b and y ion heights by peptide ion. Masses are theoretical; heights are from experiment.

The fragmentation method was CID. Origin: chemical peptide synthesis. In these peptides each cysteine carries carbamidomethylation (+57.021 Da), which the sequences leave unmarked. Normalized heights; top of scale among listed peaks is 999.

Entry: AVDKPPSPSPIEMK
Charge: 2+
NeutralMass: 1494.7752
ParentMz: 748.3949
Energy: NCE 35
peak_mz: [278.153, 286.140, 348.190, 401.212, 407.196, 414.235, 440.232, 493.255, 511.287, 520.280, 545.301, 608.340, 609.822, 617.333, 663.342, 675.342, 695.372, 704.365, 792.425, 801.417, 879.457, 888.450, 976.510, 985.502, 1082.555, 1089.594, 1210.650, 1218.636, 1349.677]
height: [646, 60, 630, 58, 709, 57, 45, 21, 73, 218, 544, 59, 703, 198, 610, 182, 219, 192, 67, 81, 46, 118, 39, 52, 39, 334, 12, 999, 465]
ion: ["y2", "b3", "b7^2", "y7^2", "y3", "b4", "b9^2", "y9^2", "b5", "y4", "b11^2", "b6", "b12^2", "y5", "y12^2", "b13^2", "b7", "y6", "b8", "y7", "b9", "y8", "b10", "y9", "y10", "b11", "y11", "b12", "b13"]

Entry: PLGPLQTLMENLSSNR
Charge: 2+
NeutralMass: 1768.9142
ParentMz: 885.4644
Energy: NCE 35
peak_mz: [268.166, 289.162, 365.218, 376.194, 463.226, 475.722, 478.302, 532.264, 576.310, 606.361, 646.817, 690.353, 703.359, 707.409, 751.885, 780.396, 819.396, 820.493, 836.938, 950.436, 951.533, 1063.520, 1080.576, 1164.568, 1194.619, 1292.626, 1307.703, 1394.735, 1405.710, 1481.767, 1502.763, 1559.785, 1595.810, 1672.869]
height: [20, 26, 20, 207, 311, 19, 111, 14, 214, 251, 29, 623, 29, 119, 259, 639, 636, 217, 218, 999, 238, 679, 190, 905, 102, 419, 125, 121, 125, 32, 243, 290, 37, 14]
ion: ["b3", "y2", "b4", "y3", "y4", "y8^2", "b5", "y9^2", "y5", "b6", "y11^2", "y6", "y12^2", "b7", "y13^2", "y14^2", "y7", "b8", "y15^2", "y8", "b9", "y9", "b10", "y10", "b11", "y11", "b12", "b13", "y12", "b14", "y13", "y14", "b15", "y15"]

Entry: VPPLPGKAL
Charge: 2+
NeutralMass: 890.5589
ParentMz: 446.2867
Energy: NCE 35
peak_mz: [132.102, 197.128, 203.139, 243.158, 294.181, 331.234, 345.221, 348.226, 380.739, 388.255, 396.753, 407.265, 485.308, 504.318, 561.340, 598.392, 689.434, 695.445, 760.472, 792.498]
height: [13, 240, 17, 10, 12, 15, 27, 161, 187, 18, 999, 132, 214, 6, 4, 22, 29, 921, 31, 15]
ion: ["y1", "b2", "y2", "y5^2", "b3", "y3", "b7^2", "y7^2", "b8^2", "y4", "y8^2", "b4", "y5", "b5", "b6", "y6", "b7", "y7", "b8", "y8"]

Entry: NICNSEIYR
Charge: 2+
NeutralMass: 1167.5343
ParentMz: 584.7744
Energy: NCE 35
peak_mz: [175.119, 228.134, 334.174, 338.182, 388.165, 391.196, 451.266, 471.211, 502.208, 527.753, 580.309, 589.240, 667.341, 718.282, 781.384, 831.367, 941.415, 994.430]
height: [15, 154, 1, 125, 93, 1, 64, 165, 25, 103, 28, 1, 80, 23, 202, 49, 999, 33]
ion: ["y1", "b2", "y5^2", "y2", "b3", "y6^2", "y3", "y7^2", "b4", "y8^2", "y4", "b5", "y5", "b6", "y6", "b7", "y7", "b8"]

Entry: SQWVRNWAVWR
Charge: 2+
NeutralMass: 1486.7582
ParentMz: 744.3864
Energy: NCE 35
peak_mz: [216.098, 329.177, 359.195, 361.198, 402.177, 416.217, 460.267, 479.238, 494.267, 501.246, 531.304, 543.801, 564.291, 636.841, 657.331, 657.347, 700.870, 717.383, 771.390, 831.426, 957.469, 987.527, 1028.506, 1086.596, 1127.574, 1272.675, 1313.654, 1400.733]
height: [52, 25, 12, 262, 172, 11, 136, 24, 13, 113, 289, 91, 35, 128, 338, 338, 136, 373, 145, 554, 125, 13, 388, 28, 999, 7, 584, 5]
ion: ["b2", "b5^2", "y5^2", "y2", "b3", "y6^2", "y3", "b7^2", "y7^2", "b4", "y4", "y8^2", "b9^2", "y9^2", "b10^2", "b5", "y10^2", "y5", "b6", "y6", "b7", "y7", "b8", "y8", "b9", "y9", "b10", "y10"]

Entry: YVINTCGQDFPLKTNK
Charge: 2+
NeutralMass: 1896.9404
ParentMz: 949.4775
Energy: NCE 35
peak_mz: [362.203, 376.223, 490.266, 490.298, 574.309, 591.314, 603.382, 654.324, 700.435, 704.848, 751.344, 761.870, 808.366, 818.412, 819.403, 847.504, 867.946, 876.425, 936.424, 962.531, 1051.451, 1090.589, 1147.611, 1198.520, 1295.573, 1307.641, 1408.657, 1408.689, 1522.732, 1536.752, 1635.816, 1637.799, 1734.884, 1751.842]
height: [211, 19, 136, 136, 28, 72, 55, 57, 806, 93, 47, 522, 23, 999, 78, 926, 127, 55, 39, 139, 432, 51, 305, 221, 19, 267, 355, 355, 208, 78, 76, 71, 2, 35]
ion: ["y3", "b3", "b4", "y4", "y10^2", "b5", "y5", "y11^2", "y6", "y12^2", "b6", "y13^2", "b7", "y14^2", "b14^2", "y7", "y15^2", "b15^2", "b8", "y8", "b9", "y9", "y10", "b10", "b11", "y11", "b12", "y12", "y13", "b13", "y14", "b14", "y15", "b15"]

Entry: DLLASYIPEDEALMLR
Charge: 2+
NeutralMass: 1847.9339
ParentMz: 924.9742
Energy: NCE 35
peak_mz: [288.203, 342.202, 413.239, 419.243, 500.271, 532.328, 537.268, 593.810, 603.365, 663.335, 675.342, 718.858, 732.407, 754.377, 776.419, 810.919, 847.434, 867.461, 873.472, 976.477, 1002.514, 1073.530, 1117.541, 1186.614, 1246.584, 1317.621, 1349.677, 1430.705, 1436.709, 1507.746, 1561.745, 1620.830, 1674.829, 1733.914]
height: [7, 16, 20, 21, 16, 23, 3, 2, 9, 102, 3, 4, 19, 17, 330, 27, 14, 25, 9, 12, 6, 999, 6, 218, 5, 8, 52, 17, 56, 17, 13, 1, 11, 1]
ion: ["y2", "b3", "b4", "y3", "b5", "y4", "y9^2", "y10^2", "y5", "b6", "y11^2", "y12^2", "y6", "y13^2", "b7", "y14^2", "y7", "y15^2", "b8", "y8", "b9", "y9", "b10", "y10", "b11", "b12", "y11", "b13", "y12", "y13", "b14", "y14", "b15", "y15"]

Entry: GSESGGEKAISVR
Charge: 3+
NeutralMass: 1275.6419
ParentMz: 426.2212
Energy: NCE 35
peak_mz: [145.061, 175.119, 181.113, 237.655, 273.174, 274.103, 274.187, 337.221, 361.135, 361.219, 366.662, 401.743, 402.180, 418.157, 430.253, 458.722, 458.764, 474.303, 475.178, 502.238, 502.280, 545.341, 566.801, 604.221, 610.318, 673.436, 732.316, 803.353, 916.437, 916.521]
height: [69, 4, 6, 48, 27, 34, 34, 16, 230, 230, 43, 29, 65, 17, 2, 289, 289, 84, 22, 287, 287, 57, 999, 10, 3, 2, 25, 40, 2, 2]
ion: ["b2", "y1", "y3^2", "y4^2", "y5^2", "b3", "y2", "y6^2", "b4", "y3", "b8^2", "y7^2", "b9^2", "b5", "y8^2", "b10^2", "y9^2", "y4", "b6", "b11^2", "y10^2", "y5", "y11^2", "b7", "y12^2", "y6", "b8", "b9", "b10", "y9"]

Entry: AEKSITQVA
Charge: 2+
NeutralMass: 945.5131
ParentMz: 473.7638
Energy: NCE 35
peak_mz: [189.123, 201.087, 315.676, 317.182, 329.182, 373.724, 379.706, 418.230, 429.240, 438.245, 529.298, 531.314, 618.346, 630.346, 746.441, 758.404, 857.473, 875.483]
height: [70, 56, 2, 36, 147, 15, 85, 112, 999, 22, 219, 8, 45, 52, 95, 229, 40, 1]
ion: ["y2", "b2", "b6^2", "y3", "b3", "y7^2", "b7^2", "y4", "b8^2", "y8^2", "b5", "y5", "y6", "b6", "y7", "b7", "b8", "y8"]